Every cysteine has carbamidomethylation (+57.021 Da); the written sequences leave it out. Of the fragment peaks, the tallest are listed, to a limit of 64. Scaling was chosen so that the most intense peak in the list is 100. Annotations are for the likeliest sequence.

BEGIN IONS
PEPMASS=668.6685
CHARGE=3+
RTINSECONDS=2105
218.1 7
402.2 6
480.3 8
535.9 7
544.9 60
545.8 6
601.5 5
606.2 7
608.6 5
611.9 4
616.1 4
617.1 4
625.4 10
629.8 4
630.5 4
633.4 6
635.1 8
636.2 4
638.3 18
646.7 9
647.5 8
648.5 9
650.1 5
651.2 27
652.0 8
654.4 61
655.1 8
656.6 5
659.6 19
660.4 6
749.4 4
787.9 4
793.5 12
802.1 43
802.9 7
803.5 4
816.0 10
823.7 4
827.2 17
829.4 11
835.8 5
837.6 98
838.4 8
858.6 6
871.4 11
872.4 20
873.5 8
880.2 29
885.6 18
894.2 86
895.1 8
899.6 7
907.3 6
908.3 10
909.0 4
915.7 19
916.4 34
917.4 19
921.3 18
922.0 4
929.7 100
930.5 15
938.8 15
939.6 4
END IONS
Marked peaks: 218.1 (y2) | 480.3 (y9++) | 544.9 (y10++) | 802.1 (b15++) | 803.5 (y8) | 837.6 (b16++) | 894.2 (b17++) | 916.4 (b9) | 917.4 (b9 isotope) | 929.7 (b18++)
Top candidate: (+43.01)-GAYPGRAAEERGQSEAIAK
Est. probability: 75%

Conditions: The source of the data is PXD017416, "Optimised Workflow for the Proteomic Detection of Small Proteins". Taxonomy: Bacillus subtilis subsp. subtilis str. 168. Sample details: strain: 168 trp+; material: cells; extract: Lys-C digest; method: LTQ Orbitrap Elite, CID. The method of fragmentation was CID. Low-resolution MS/MS; allow 0.5 m/z on fragment masses.